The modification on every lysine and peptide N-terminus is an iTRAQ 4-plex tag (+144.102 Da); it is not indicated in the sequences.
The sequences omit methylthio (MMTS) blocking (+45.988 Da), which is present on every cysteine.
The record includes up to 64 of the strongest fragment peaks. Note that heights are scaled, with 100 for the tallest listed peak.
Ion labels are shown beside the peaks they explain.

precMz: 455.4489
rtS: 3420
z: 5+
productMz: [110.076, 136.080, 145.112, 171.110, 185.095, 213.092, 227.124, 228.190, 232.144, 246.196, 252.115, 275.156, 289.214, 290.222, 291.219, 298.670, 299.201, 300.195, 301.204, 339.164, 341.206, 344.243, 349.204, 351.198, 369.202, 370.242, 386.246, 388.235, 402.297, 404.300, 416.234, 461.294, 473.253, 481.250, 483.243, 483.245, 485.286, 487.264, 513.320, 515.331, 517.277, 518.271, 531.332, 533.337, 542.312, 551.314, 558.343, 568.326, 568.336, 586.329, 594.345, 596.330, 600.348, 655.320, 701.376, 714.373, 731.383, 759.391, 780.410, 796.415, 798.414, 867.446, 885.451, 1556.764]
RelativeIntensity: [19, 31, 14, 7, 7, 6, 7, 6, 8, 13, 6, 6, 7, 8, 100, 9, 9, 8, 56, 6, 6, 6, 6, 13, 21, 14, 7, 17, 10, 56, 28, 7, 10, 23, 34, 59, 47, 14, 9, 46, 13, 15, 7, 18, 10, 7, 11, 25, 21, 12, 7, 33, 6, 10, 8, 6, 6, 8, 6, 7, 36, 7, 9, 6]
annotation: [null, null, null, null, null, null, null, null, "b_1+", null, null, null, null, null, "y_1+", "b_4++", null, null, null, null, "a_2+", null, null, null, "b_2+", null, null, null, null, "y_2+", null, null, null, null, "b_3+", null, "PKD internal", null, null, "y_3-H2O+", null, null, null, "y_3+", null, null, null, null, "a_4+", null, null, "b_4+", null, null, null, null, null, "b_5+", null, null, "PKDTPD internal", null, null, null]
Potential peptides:
1. SHNLYPKDTPDSPEIK [0.99]
Precursor error: +0.7 ppm; Cleavages seen: 8 of 15; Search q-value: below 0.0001; Measured neutral mass: 2272.208 Da

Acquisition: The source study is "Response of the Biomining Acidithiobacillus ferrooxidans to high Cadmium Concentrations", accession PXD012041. Origin (species): Acidithiobacillus ferrooxidans ATCC 53993. The sample: strain: ATCC 53993; material: cells; itraq mix: control (114), adapted to 100 mM CdSO4 (115), 60 min shock in 75 mM CdSO4 (116). Protease: trypsin. Measurements were performed with TripleTOF 5600 as the instrument.